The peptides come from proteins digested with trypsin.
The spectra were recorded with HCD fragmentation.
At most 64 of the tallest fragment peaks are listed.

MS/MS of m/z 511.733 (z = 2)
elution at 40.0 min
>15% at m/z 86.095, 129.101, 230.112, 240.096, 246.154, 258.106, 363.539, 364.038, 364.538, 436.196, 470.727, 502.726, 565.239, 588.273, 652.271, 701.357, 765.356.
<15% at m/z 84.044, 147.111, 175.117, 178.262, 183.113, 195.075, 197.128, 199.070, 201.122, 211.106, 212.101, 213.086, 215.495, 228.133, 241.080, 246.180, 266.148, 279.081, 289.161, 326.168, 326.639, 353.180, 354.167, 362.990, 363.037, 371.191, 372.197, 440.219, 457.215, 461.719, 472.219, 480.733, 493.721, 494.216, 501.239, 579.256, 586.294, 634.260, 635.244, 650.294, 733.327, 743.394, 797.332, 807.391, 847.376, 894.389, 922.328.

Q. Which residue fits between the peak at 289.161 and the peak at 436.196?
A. Taking the difference yields 147.035, in agreement with methionine (M) with oxidation, residue mass 147.035.

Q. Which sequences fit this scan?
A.
1) QEISEM[Oxidation]NR | 0.99

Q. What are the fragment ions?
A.
- y(1), 175.117
- y(2), 289.161
- y(3), 436.196
- y(4), 565.239
- y(5), 652.271
- y(5)²⁺, 326.639
- y(6), 765.356
- y(7), 894.389
- b(2), 258.106
- b(3), 371.191
- y(3)-CH4SO, 372.197
- y(4)-CH4SO, 501.239
- y(5)-CH4SO, 588.273
- y(5)-H2O, 634.260
- y(5)-NH3, 635.244
- y(6)-CH4SO, 701.357
- b(2)-H2O, 240.096
- b(2)-NH3, 241.080
- b(3)-H2O, 353.180
- b(3)-NH3, 354.167
- a(2), 230.112
- precursor-H2O²⁺, 502.726
- internal IS-H2O, 183.113
- internal IS, 201.122
- Imm-E-H2O, 84.044
- Imm-L/I, 86.095

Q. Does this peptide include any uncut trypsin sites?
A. No site was missed.